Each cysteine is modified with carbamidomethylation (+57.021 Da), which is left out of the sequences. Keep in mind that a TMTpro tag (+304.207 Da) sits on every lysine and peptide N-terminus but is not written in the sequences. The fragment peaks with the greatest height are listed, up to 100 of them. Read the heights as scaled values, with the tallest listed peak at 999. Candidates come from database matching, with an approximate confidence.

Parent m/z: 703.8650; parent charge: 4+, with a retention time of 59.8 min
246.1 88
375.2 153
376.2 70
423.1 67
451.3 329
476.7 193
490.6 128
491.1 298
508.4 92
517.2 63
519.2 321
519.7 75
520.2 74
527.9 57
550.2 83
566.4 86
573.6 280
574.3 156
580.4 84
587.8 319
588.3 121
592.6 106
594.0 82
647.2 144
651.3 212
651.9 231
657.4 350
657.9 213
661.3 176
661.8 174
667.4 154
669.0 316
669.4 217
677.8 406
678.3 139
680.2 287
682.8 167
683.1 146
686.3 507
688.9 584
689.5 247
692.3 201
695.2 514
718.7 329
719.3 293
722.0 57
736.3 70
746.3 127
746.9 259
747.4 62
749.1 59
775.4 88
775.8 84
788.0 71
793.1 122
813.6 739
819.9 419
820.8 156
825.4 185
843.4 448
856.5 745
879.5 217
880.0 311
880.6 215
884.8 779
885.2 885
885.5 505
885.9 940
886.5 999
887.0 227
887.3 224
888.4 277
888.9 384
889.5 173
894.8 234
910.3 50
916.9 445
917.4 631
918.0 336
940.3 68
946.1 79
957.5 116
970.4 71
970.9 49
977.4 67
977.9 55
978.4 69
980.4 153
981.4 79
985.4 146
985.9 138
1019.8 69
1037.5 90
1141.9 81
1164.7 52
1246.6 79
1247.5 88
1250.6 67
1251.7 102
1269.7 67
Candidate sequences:
- FNGGYHGHFDLVQNKDEAR (prob. 0.99)
Theoretical neutral mass: 2811.4338 Da; Intensity explained: 31%; Neutral mass: 2811.431 Da; Order taken from the database: G3-Y5, L11-V12, Q13-N14, K15-D16, A18-R19
Peak annotations:
246.1 → y2
375.2 → y3
519.2 → b7++ or y6++
566.4 → b2
587.8 → b8++
657.4 → y14+++
661.3 → b9++
688.9 → y9++
718.7 → b10++
746.9 → y10++
775.4 → b11++ or b15+++
788.0 → y18+++
813.6 → b16+++
819.9 → y11++
825.4 → b5-H2O or b12++
843.4 → b5
856.5 → b17+++
888.4 → y12++
917.4 → y13++
946.1 → b14++
980.4 → b6
981.4 → b6 isotope
985.4 → y14++
1037.5 → b7
1164.7 → y7
1246.6 → y8-NH3

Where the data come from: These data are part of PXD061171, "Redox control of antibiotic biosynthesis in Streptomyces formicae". Taxon: Streptomyces formicae. Recorded for this sample: material: whole-cell biomass; medium: SFM agar; time: 5 days growth. Protease used: trypsin. Fragment spectra were generated by CID and measured on Orbitrap Eclipse. MS2 resolution: low (0.5 m/z tolerance).